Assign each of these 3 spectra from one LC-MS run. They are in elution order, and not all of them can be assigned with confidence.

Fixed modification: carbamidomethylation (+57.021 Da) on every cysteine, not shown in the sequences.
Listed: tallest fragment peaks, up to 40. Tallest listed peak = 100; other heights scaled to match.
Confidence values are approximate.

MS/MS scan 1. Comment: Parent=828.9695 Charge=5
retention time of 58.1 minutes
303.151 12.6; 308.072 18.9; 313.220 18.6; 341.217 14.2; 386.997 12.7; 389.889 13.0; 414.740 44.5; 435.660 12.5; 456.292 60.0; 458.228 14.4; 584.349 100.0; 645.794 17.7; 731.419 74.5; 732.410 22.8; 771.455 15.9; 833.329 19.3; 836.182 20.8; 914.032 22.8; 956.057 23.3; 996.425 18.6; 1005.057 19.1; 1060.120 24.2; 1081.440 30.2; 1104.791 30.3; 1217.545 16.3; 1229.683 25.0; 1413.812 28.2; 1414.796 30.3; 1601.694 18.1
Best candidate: M[+15.9949]CVSCEHFRPHAHPDAEQPHHCQFLDAPFGAPALR isolated at M+2
Reliability: about even, 45%
Alternative assignments: M[+15.9949]CVSCEHFRPHAHPDAEQPHHCQ[+0.9840]FLDAPFGAPALR isolated at M+1, less likely, 5%; M[+15.9949]CVSCEHFRPHAHPDAEQ[+0.9840]PHHCQFLDAPFGAPALR isolated at M+1, less likely, 5%
Peak annotations (first sequence):
mz,ion
456.292,y4+
584.349,y6+
731.419,y7+
414.740,y8++
308.072,b2+

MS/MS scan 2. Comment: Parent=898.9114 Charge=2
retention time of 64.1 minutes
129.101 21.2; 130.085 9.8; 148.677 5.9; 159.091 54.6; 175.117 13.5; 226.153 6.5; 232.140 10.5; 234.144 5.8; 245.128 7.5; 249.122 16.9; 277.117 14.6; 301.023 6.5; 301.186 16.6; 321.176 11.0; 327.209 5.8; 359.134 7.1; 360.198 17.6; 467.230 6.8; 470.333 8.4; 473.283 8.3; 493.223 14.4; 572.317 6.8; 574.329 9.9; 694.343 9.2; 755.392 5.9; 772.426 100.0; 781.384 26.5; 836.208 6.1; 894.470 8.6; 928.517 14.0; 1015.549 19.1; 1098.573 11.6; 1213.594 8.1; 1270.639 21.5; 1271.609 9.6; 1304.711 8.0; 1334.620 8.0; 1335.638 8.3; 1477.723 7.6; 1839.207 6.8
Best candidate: FEWGDM[+15.9949]SK[+27.9949]PTTLQGR
Reliability: highly likely, 90%
Taxon: Nitrospira moscoviensis
Peak annotations:
mz,ion
175.117,y1+
232.140,y2+
360.198,y3+
473.283,y4+
574.329,y5+
772.426,y7+
928.517,y8+
1015.549,y9+
1334.620,y12+
277.117,b2+
1270.639,y12-CH4SO+
249.122,a2+
359.134,internal-WGD
159.091,immonium W

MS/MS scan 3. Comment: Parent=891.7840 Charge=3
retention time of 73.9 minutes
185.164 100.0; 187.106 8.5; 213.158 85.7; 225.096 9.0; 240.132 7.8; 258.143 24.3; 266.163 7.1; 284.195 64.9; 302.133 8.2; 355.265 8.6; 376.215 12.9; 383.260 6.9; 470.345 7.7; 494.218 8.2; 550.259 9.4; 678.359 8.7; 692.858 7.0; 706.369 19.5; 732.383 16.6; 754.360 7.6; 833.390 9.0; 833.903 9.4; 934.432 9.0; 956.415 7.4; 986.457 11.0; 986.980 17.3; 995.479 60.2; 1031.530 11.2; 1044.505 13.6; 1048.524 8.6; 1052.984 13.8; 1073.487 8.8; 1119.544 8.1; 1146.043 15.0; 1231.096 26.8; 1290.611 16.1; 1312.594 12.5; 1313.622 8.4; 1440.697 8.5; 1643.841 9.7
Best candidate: VIAVSVDPLDSHKGWISDINETQK, carrying a sodium ion in place of a proton (+21.982 Da) at an undetermined site
Reliability: about even, 40%
Peak annotations:
mz,ion
376.215,y3+
732.383,y6+
956.415,y8+
1312.594,y11+
1440.697,y12+
995.479,y17++
1052.984,y18++
1146.043,y20++
1231.096,y22++
213.158,b2+
284.195,b3+
383.260,b4+
258.143,y2-NH3+
986.457,y17-H2O++
986.980,y17-NH3++
185.164,a2+
355.265,a4+
187.106,internal-VS
225.096,internal-SH
302.133,internal-SVD
550.259,internal-PLDSH

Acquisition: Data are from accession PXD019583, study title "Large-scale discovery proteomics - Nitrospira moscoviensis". The biological material was derived from Nitrospira moscoviensis. Sample details: run type: fraction series; strain: M-1; genome: NZ_CP011801.1; material: cells; medium: NOB mineral salts medium with nitrite; setting: membrane bioreactor, steady state; extract: soluble protein fraction, high pH reversed-phase fractionated; fraction: high pH fraction 6. Cleaved with trypsin. Run on Q Exactive.